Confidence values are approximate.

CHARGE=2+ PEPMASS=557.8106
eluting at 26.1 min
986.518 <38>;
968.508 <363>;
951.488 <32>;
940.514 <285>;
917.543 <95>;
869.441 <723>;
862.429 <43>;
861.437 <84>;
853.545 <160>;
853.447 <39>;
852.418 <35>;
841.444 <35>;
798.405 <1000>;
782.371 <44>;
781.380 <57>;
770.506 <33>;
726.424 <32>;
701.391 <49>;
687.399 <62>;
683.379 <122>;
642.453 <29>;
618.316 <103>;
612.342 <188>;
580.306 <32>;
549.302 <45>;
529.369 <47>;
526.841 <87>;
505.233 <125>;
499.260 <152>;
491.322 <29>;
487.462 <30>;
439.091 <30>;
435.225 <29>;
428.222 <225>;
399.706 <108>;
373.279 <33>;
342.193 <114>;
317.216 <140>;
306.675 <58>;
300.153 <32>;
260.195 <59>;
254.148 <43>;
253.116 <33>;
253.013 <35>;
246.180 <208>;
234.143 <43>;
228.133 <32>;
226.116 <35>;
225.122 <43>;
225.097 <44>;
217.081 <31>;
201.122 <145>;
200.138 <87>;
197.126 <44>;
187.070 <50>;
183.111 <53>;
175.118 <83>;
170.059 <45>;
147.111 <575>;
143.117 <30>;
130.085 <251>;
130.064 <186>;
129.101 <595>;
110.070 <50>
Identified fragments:
  147.111 y1 +K
  246.180 y2 +V
  317.216 y3 +A
  687.399 y7
  428.222 b4
  499.260 b5 +A
  612.342 b6 +L
  306.675 b6^2
  683.379 b7 +A
  342.193 b7^2
  798.405 b8 +N(+0.98)
  399.706 b8^2
  869.441 b9 +A
  435.225 b9^2
  968.508 b10 +V
  129.101 y1-H2O
  130.085 y1-NH3
  781.380 b8-NH3
  852.418 b9-NH3
  951.488 b10-NH3
  841.444 a9
  940.514 a10
  549.302 prec-NH3^2
  187.070 int DA
  300.153 int DAL
Suggested sequence: RGVDALAN(+0.98)AVK
How sure: near certain
Intensity explained: 71%
Taxon: Flavobacterium johnsoniae

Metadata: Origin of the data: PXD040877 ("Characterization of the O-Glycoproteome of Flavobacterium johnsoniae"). The sample derives from Flavobacterium johnsoniae UW101. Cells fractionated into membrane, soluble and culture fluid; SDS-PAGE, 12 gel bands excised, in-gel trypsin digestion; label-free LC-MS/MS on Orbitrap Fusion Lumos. Recorded for this sample: strain: UW101; material: soluble fraction; extract: SDS-PAGE gel bands, trypsin digest. Digestion protease: trypsin. Acquired on Orbitrap Fusion Lumos.